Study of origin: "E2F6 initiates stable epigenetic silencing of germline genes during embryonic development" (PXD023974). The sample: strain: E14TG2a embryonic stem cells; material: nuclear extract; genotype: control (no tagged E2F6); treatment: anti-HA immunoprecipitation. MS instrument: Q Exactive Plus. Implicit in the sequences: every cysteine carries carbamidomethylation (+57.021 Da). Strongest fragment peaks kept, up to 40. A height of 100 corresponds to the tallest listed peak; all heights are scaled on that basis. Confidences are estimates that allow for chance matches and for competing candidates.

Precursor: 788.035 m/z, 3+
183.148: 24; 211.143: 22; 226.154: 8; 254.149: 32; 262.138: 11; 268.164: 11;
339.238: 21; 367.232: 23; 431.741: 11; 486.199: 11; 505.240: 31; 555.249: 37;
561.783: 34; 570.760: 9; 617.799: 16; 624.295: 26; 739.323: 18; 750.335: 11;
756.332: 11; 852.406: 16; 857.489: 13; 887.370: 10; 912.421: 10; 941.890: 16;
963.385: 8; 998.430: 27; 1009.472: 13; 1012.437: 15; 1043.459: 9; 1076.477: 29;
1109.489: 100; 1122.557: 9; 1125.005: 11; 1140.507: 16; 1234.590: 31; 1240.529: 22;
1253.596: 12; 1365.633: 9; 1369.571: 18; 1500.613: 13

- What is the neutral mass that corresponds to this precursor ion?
  2361.083 Da = 3 × (m/z − 1.00728).

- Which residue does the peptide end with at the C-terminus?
  Lysine, written K.

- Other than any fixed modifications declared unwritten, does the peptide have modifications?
  No, nothing to report.

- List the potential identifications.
  LPGVLASSHMEMPCLDSFQDK [confident, 99%]

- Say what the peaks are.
  y2 (262.138), y5 (624.295), y6 (739.323), y7 (852.406), y8 (1012.437), y9 (1109.489), y9²⁺ (555.249), y10 (1240.529), y11 (1369.571), y12 (1500.613), y16²⁺ (941.890), y17²⁺ (998.430), y19²⁺ (1076.477), y20²⁺ (1125.005), y20³⁺ (750.335), b2 (211.143), b3 (268.164), b4 (367.232), b9²⁺ (431.741), b11 (1122.557), b11²⁺ (561.783), b12 (1253.596), a2 (183.148), a4 (339.238), internal-PGV (254.149), internal-PCLD (486.199)